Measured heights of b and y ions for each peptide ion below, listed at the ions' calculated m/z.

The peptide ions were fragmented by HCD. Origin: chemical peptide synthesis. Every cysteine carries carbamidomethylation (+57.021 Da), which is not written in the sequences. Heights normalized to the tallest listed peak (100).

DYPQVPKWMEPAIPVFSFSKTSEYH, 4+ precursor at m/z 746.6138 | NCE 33
• 156.077 — 63 "y1",
• 279.098 — 11 "b2",
• 319.140 — 17 "y2",
• 376.150 — 2 "b3",
• 426.198 — 2 "y7++",
• 448.183 — 2 "y3",
• 476.898 — 11 "y12+++",
• 504.209 — 5 "b4",
• 535.215 — 4 "y4",
• 570.623 — 13 "y15+++",
• 603.277 — 8 "b5",
• 616.783 — 20 "y10++",
• 636.262 — 12 "y5",
• 666.317 — 5 "y11++",
• 714.843 — 100 "y12++",
• 762.042 — 1 "y19+++",
• 764.357 — 5 "y6",
• 771.385 — 16 "y13++",
• 794.393 — 11 "y20+++",
• 806.904 — 3 "y14++",
• 827.415 — 5 "y21+++",
• 828.425 — 2 "b7",
• 851.389 — 10 "y7",
• 855.430 — 21 "y15++",
• 876.445 — 2 "b15++",
• 902.453 — 4 "y23+++",
• 919.952 — 2 "y16++",
• 998.458 — 9 "y8",
• 1078.511 — 3 "y18++",
• 1085.490 — 11 "y9",
• 1110.545 — 5 "b19++",
• 1191.085 — 2 "y20++",
• 1232.558 — 11 "y10",
• 1274.587 — 6 "b10",
• 1428.679 — 13 "y12"

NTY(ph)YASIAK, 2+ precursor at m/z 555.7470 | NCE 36
• 147.113 — 61 "y1",
• 216.098 — 21 "b2",
• 218.150 — 100 "y2",
• 331.234 — 29 "y3",
• 418.266 — 66 "y4",
• 459.128 — 10 "b3",
• 489.303 — 62 "y5",
• 498.726 — 8 "y8++",
• 622.191 — 3 "b4",
• 652.366 — 81 "y6",
• 693.228 — 2 "b5",
• 895.396 — 38 "y7",
• 996.444 — 6 "y8"

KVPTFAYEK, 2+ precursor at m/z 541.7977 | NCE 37
• 147.113 — 19 "y1",
• 228.171 — 19 "b2",
• 276.155 — 16 "y2",
• 329.166 — 3 "y5++",
• 428.216 — 28 "y7++",
• 439.219 — 41 "y3",
• 510.256 — 31 "y4",
• 657.324 — 41 "y5",
• 758.372 — 34 "y6",
• 855.425 — 100 "y7",
• 954.493 — 6 "y8"

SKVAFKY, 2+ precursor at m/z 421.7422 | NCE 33
• 182.081 — 45 "y1",
• 216.134 — 82 "b2",
• 310.176 — 100 "y2",
• 315.203 — 35 "b3",
• 378.226 — 11 "y6++",
• 386.240 — 17 "b4",
• 457.245 — 35 "y3",
• 528.282 — 37 "y4",
• 533.308 — 14 "b5",
• 627.350 — 47 "y5",
• 661.403 — 4 "b6",
• 755.445 — 1 "y6"

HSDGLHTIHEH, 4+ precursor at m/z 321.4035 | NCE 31
• 156.077 — 100 "y1",
• 179.092 — 4 "y4+++",
• 211.593 — 14 "y3++",
• 225.098 — 19 "b2",
• 258.461 — 26 "y6+++",
• 268.135 — 3 "y4++",
• 285.119 — 31 "y2",
• 296.156 — 3 "y7+++",
• 318.659 — 8 "y5++",
• 324.148 — 15 "b6++",
• 340.125 — 19 "b3",
• 374.672 — 11 "b7++",
• 387.188 — 17 "y6++",
• 397.147 — 46 "b4",
• 422.178 — 29 "y3",
• 472.241 — 5 "y8++",
• 510.231 — 20 "b5",
• 535.262 — 5 "y4",
• 636.310 — 15 "y5",
• 647.290 — 3 "b6"

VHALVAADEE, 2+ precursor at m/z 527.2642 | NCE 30
• 148.060 — 100 "y1",
• 237.135 — 18 "b2",
• 277.103 — 10 "y2",
• 308.172 — 25 "b3",
• 392.130 — 7 "y3",
• 421.256 — 31 "b4",
• 520.324 — 47 "b5",
• 591.361 — 50 "b6",
• 662.398 — 31 "b7",
• 777.425 — 44 "b8",
• 906.468 — 24 "b9"

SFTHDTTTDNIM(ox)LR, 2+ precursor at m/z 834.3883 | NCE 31
• 175.119 — 38 "y1",
• 235.108 — 28 "b2",
• 288.203 — 15 "y2",
• 435.238 — 8 "y3",
• 473.214 — 36 "b4",
• 588.241 — 62 "b5",
• 662.365 — 31 "y5",
• 666.814 — 100 "y11++",
• 689.289 — 23 "b6",
• 717.338 — 54 "y12++",
• 777.392 — 18 "y6",
• 790.337 — 18 "b7",
• 790.872 — 10 "y13++",
• 878.440 — 21 "y7",
• 979.488 — 41 "y8",
• 1006.411 — 15 "b9",
• 1080.535 — 72 "y9",
• 1195.562 — 90 "y10",
• 1332.621 — 21 "y11"

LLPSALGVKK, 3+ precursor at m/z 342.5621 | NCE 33
• 147.113 — 39 "y1",
• 216.152 — 2 "y4++",
• 227.175 — 21 "b2",
• 272.694 — 4 "y5++",
• 275.208 — 76 "y2",
• 308.213 — 2 "y6++",
• 351.729 — 7 "y7++",
• 374.276 — 12 "y3",
• 400.255 — 48 "y8++",
• 431.298 — 57 "y4",
• 544.382 — 37 "y5",
• 615.419 — 41 "y6",
• 702.451 — 100 "y7",
• 799.504 — 3 "y8"

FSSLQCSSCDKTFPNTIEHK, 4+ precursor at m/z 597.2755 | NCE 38
• 147.113 — 58 "y1",
• 207.111 — 100 "y3++",
• 235.108 — 45 "b2",
• 284.172 — 89 "y2",
• 322.140 — 9 "b3",
• 413.214 — 44 "y3",
• 419.725 — 20 "y7++",
• 435.224 — 9 "b4",
• 526.298 — 27 "y4",
• 627.346 — 33 "y5",
• 741.389 — 36 "y6",
• 838.442 — 99 "y7",
• 985.510 — 27 "y8",
• 1086.558 — 28 "y9"

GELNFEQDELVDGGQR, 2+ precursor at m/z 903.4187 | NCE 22
• 175.119 — 11 "y1",
• 187.071 — 12 "b2",
• 300.155 — 13 "b3",
• 303.178 — 3 "y2",
• 360.199 — 8 "y3",
• 414.198 — 18 "b4",
• 417.220 — 44 "y4",
• 532.247 — 100 "y5",
• 561.267 — 32 "b5",
• 623.289 — 3 "y11++",
• 631.316 — 48 "y6",
• 690.309 — 19 "b6",
• 696.823 — 8 "y12++",
• 744.400 — 30 "y7",
• 753.845 — 23 "y13++",
• 810.387 — 47 "y14++",
• 818.368 — 15 "b7",
• 873.442 — 26 "y8",
• 933.395 — 10 "b8",
• 988.469 — 57 "y9",
• 1062.438 — 14 "b9",
• 1116.528 — 64 "y10",
• 1175.521 — 18 "b10",
• 1245.571 — 90 "y11",
• 1274.590 — 28 "b11",
• 1389.617 — 16 "b12",
• 1392.639 — 46 "y12",
• 1446.638 — 3 "b13",
• 1506.682 — 16 "y13",
• 1631.718 — 5 "b15"